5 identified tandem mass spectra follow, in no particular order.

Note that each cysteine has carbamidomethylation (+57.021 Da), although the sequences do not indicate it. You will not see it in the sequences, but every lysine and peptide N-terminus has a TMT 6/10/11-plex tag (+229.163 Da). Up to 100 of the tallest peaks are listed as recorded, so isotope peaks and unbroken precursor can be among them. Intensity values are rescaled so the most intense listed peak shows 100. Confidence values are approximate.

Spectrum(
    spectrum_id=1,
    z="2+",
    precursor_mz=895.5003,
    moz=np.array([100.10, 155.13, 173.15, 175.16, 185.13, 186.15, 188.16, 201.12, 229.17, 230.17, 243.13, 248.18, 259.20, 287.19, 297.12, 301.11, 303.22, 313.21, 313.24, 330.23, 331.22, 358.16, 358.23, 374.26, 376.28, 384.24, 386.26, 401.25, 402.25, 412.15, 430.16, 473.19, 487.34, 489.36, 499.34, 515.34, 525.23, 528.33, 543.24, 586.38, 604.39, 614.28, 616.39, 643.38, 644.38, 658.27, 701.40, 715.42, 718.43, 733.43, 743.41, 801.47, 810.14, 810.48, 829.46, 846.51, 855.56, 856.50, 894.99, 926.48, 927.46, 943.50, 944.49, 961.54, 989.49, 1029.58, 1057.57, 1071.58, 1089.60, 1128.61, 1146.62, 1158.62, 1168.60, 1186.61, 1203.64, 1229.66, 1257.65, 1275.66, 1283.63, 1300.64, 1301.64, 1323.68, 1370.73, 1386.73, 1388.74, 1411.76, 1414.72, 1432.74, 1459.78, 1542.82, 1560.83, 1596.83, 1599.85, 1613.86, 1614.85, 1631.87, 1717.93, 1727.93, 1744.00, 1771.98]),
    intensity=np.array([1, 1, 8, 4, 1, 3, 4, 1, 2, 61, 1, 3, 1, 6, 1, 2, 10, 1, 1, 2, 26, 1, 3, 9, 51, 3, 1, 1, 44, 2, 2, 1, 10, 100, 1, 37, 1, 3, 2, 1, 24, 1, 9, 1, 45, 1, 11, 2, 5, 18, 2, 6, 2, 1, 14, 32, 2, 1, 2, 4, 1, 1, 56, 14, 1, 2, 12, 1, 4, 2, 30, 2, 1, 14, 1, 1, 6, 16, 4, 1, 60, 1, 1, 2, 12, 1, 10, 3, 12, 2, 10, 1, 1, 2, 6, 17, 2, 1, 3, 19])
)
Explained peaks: 489.36 [y2], 230.17 [cleaved tag], 1301.64 [b10], 944.49 [b7], 376.28 [y1], 644.38 [b4], 402.25 [b2], 515.34 [b3], 846.51 [y5], 1146.62 [y8], 331.22 [b1], 604.39 [y3], 733.43 [y4], 1275.66 [y9], 1186.61 [b9], 961.54 [y6], 829.46 [b6], 1459.78 [y11], 1388.74 [y10], 1057.57 [b8], 701.40 [b5], 303.22 [a1], 1414.72 [b11], 487.34 [a3], 616.39 [a4], 374.26 [a2], 801.47 [a6], 1257.65 [y9-18], 1089.60 [y7], 1283.63 [b10-18], 926.48 [b7-18], 384.24 [b2-18], 1029.58 [a8], 715.42 [y4-18], 1386.73 [a11], 301.11 [int(GQD)], 430.16 [int(EGQD)], 1128.61 [y8-18], 1158.62 [a9], 358.16 [int(DIE)], 586.38 [y3-18], 473.19 [int(DIED)], 927.46 [b7-17], 1370.73 [y10-18], 185.13 [int(AL)], 243.13 [int(LE)], 1168.60 [b9-18], 1071.58 [y7-18]
Peptide call: TALEGQDIEDIK
Confidence: secure, 99%
Competing matches: none
Molecular formula: C72[13C]8H134N16[15N]2O27
Precursor mass error: -0.8 ppm

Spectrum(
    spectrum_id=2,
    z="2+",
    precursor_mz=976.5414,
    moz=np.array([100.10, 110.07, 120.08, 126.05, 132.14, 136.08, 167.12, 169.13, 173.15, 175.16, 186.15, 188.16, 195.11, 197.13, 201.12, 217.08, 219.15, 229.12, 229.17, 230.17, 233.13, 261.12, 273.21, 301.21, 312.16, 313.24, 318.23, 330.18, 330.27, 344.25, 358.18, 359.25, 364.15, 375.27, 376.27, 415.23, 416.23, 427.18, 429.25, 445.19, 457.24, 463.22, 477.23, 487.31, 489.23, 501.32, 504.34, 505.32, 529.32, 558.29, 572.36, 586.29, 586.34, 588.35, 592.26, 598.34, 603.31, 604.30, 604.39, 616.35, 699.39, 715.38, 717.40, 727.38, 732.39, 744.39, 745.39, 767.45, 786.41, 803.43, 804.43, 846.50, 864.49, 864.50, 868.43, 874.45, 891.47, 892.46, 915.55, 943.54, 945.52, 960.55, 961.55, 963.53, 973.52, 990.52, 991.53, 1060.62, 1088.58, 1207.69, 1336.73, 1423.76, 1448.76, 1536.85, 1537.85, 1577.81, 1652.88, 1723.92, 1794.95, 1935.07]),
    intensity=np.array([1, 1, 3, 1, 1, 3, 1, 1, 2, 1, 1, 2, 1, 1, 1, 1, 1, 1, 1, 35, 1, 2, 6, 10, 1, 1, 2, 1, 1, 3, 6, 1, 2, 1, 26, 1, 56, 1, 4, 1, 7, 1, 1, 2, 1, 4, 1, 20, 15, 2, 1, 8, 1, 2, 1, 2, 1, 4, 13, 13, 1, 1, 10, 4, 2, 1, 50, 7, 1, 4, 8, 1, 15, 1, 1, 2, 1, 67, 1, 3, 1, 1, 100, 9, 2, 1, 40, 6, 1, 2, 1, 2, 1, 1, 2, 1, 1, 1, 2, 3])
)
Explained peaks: 961.55 [y6], 892.46 [b6], 416.23 [b2], 745.39 [b5], 991.53 [b7], 230.17 [cleaved tag], 376.27 [y1], 505.32 [y2], 529.32 [b3], 864.49 [y5], 616.35 [b4], 604.39 [y3], 717.40 [a5], 301.21 [b1], 963.53 [a7], 586.29 [int(PPYVE)], 457.24 [int(VPPY)], 767.45 [y4], 1060.62 [y7], 358.18 [int(PPY)], 273.21 [a1], 501.32 [a3], 727.38 [b5-18], 943.54 [y6-18], 120.08 [F immonium], 136.08 [Y immonium], 588.35 [a4], 1207.69 [y8], 261.12 [int(PY)], 1423.76 [y10], 598.34 [b4-18], 364.15 [int(SEF)], 874.45 [b6-18], 973.52 [b7-18], 487.31 [y2-18], 233.13 [int(PY-28)], 1088.58 [b8], 195.11 [int(PP)], 489.23 [int(PYVE)], 217.08 [int(SE)], 1336.73 [y9], 201.12 [int(IS)], 167.12 [int(PP-28)], 359.25 [y1-17], 169.13 [int(VP-28)], 463.22 [int(SEFV)], 229.12 [int(DI)], 197.13 [int(VP)], 445.19 [int(DISE)], 1536.85 [y11], 846.50 [y5-18], 477.23 [int(ISEF)]
Peptide call: ADISEFVPPYVEK
Confidence: secure, 99%
Competing matches: none
Molecular formula: C86[13C]8H144N16[15N]2O26
Precursor mass error: -1.3 ppm

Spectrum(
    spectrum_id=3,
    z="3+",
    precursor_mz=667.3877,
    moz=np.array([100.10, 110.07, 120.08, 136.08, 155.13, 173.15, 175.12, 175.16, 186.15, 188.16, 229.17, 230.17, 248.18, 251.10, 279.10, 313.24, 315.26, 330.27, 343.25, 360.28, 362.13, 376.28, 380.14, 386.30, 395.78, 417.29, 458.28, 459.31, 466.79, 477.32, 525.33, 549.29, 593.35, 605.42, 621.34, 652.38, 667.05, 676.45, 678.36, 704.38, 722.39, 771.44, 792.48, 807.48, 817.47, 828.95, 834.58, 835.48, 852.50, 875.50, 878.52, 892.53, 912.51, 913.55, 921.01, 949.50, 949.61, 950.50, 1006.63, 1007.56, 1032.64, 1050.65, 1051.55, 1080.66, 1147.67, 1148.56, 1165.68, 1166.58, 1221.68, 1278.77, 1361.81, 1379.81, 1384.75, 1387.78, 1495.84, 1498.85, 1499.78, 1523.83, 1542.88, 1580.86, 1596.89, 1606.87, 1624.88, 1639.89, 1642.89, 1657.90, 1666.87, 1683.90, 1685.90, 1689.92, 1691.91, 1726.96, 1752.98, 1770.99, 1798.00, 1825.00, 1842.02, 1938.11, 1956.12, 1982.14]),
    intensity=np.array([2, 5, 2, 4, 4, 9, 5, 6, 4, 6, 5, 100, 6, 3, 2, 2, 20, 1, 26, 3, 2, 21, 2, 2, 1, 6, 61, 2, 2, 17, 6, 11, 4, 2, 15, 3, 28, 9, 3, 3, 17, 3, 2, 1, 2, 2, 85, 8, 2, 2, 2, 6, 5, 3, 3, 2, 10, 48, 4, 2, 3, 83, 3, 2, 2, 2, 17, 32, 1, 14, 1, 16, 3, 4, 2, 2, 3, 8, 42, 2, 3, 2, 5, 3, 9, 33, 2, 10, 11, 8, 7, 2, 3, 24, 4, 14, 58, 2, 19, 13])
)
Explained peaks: 230.17 [cleaved tag], 834.58 [y3], 1050.65 [y5], 458.28 [b2], 950.50 [b6], 1542.88 [y9], 1657.90 [y10], 1166.58 [b8], 343.25 [b1], 376.28 [y1], 315.26 [a1], 722.39 [b4], 1165.68 [y6], 477.32 [y2], 1379.81 [y8], 621.34 [b3], 1278.77 [y7], 949.61 [y4], 835.48 [b5], 1523.83 [b9], 1624.88 [b10], 593.35 [a3], 136.08 [Y immonium], 1639.89 [y10-18], 704.38 [b4-18], 1596.89 [a10], 1051.55 [b7], 251.10 [int(DY-28)], 1032.64 [y5-18], 459.31 [y2-18], 279.10 [int(DY)], 380.14 [int(DYT)], 1147.67 [y6-18], 1148.56 [b8-18], 1495.84 [a9], 466.79 [y4-17^2], 817.47 [b5-18], 1606.87 [b10-18], 362.13 [int(DYT-18)], 1361.81 [y8-18], 807.48 [a5]
Peptide call: IDYTLDTDKTK
Confidence: secure, 99%
Competing matches: none
Molecular formula: C81[13C]12H153N16[15N]3O28
Precursor mass error: -1.7 ppm

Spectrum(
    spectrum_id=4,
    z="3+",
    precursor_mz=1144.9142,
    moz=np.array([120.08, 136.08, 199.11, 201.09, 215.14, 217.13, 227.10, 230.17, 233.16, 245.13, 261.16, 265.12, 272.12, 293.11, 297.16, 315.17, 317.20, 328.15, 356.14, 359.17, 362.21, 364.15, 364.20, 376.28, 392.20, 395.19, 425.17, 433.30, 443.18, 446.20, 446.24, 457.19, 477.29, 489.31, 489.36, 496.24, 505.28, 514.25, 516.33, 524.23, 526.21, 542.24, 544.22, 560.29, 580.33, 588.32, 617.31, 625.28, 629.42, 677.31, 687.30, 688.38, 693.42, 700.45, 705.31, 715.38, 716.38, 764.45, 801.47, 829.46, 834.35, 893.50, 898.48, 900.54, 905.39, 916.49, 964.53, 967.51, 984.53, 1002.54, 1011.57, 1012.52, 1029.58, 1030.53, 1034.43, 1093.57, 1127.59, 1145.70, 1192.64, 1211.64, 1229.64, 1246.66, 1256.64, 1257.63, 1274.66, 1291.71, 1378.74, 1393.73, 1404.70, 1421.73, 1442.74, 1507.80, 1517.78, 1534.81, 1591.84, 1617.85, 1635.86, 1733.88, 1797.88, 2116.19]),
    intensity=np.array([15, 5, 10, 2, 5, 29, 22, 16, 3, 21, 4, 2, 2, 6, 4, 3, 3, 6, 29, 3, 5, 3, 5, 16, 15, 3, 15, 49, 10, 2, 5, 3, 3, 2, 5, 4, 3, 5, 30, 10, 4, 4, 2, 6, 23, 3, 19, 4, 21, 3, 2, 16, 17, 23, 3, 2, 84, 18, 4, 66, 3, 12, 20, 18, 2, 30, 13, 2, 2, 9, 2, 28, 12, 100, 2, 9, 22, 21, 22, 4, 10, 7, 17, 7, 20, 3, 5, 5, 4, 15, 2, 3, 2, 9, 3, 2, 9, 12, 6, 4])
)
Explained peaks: 1030.53 [b8], 716.38 [b5], 829.46 [b6], 433.30 [y2], 516.33 [y3-64], 916.49 [b7], 356.14 [int(PEE)], 217.13 [int(PF-28)], 1012.52 [b8-18], 580.33 [y3], 700.45 [y5-64], 1192.64 [y9-64], 227.10 [int(PE)], 1127.59 [b9], 245.13 [int(PF)], 629.42 [y4-64], 898.48 [b7-18], 1274.66 [b10], 617.31 [b4], 900.54 [y7-64], 764.45 [y5], 693.42 [y4], 1256.64 [y9], 688.38 [a5], 230.17 [cleaved tag], 376.28 [y1], 1421.73 [b11], 392.20 [int(PFF)], 120.08 [F immonium], 964.53 [y7], 893.50 [y6], 1733.88 [y14-64], 1029.58 [y8-64], 443.18 [int(PEES)], 199.11 [int(TP)], 1534.81 [b12], 1635.86 [b13], 1002.54 [a8], 1093.57 [y8], 1257.63 [y9 iso1], 1246.66 [a10], 560.29 [b3], 1797.88 [y14], 293.11 [int(YE)], 328.15 [int(TPE)], 446.24 [b2], 1378.74 [y11-64], 136.08 [Y immonium], 362.21 [int(FLT)], 215.14 [int(LT)], 1393.73 [a11], 542.24 [int(PEESV)], 1404.70 [b11-17], 297.16 [int(ISN-18)], 261.16 [int(FL)], 801.47 [a6], 505.28 [int(PFFL)], 1291.71 [y10-64], 705.31 [int(PEESVY)], 457.19 [int(TPEE)], 233.16 [int(FL-28)], 315.17 [int(ISN)], 364.15 [int(YEA)], 359.17 [int(NPF)], 317.20 [b1], 201.09 [int(EA)], 1442.74 [y11], 265.12 [int(YE-28)], 272.12 [int(AEA)], 1517.78 [b12-17], 446.20 [int(SNPF)], 1617.85 [b13-18]
Peptide call: SENGVISNPFFLTPEESVYEAEALM(ox)GK
Confidence: secure, 99%
Competing matches: none
Molecular formula: C148[13C]8H240N32[15N]2O50S
Precursor mass error: -0.1 ppm

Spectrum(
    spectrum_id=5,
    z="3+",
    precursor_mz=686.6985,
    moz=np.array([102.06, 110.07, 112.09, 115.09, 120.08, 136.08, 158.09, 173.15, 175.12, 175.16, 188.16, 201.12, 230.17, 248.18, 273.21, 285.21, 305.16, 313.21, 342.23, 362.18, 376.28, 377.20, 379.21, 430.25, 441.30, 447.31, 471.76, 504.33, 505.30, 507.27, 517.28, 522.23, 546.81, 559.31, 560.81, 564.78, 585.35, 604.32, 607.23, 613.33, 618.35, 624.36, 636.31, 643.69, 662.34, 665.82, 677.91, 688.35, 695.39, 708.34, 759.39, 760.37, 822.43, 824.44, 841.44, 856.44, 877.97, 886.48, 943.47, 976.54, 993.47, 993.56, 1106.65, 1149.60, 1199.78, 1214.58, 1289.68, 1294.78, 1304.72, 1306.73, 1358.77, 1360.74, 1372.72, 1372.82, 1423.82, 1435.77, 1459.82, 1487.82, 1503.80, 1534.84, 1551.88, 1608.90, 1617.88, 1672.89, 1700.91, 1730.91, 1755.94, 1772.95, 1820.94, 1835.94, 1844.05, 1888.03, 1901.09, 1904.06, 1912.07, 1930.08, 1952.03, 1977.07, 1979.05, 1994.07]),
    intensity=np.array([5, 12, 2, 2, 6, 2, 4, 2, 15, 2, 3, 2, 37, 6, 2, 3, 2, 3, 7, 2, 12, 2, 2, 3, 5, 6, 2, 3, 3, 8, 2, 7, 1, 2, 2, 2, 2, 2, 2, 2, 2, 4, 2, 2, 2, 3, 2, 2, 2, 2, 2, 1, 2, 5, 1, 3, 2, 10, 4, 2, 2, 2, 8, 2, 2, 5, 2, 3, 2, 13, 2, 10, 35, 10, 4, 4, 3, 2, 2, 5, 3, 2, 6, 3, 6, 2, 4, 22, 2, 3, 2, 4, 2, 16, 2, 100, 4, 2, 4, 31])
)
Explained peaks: 230.17 [cleaved tag], 175.12 [y1], 1306.73 [y9], 1106.65 [y7], 507.27 [y4], 1617.88 [y12-64], 120.08 [F immonium], 102.06 [E immonium], 1534.84 [y11], 1435.77 [y10], 158.09 [y1-17], 1672.89 [b11-64], 362.18 [y3-17], 559.31 [b3-64], 112.09 [R-17 immonium], 377.20 [b1], 759.39 [b5-64], 636.31 [y5], 993.56 [y6], 305.16 [y2-17], 1358.77 [b8-64], 379.21 [y3], 1487.82 [b9-64], 976.54 [y6-17], 618.35 [y8^2], 841.44 [y12^2]
Peptide call: M(ox)M(ox)VEAEIKEQGFR
Confidence: probable, 90%
Competing matches: none
Molecular formula: C83[13C]8H150N20[15N]2O27S2
Precursor mass error: +2.2 ppm

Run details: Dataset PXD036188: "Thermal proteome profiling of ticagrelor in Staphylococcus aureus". Sample from Staphylococcus aureus. Sample details: tmt mix: ticagrelor doses and temperatures (2D thermal proteome profiling). Digestion of the proteins employed trypsin. Instrument for these spectra: Q Exactive.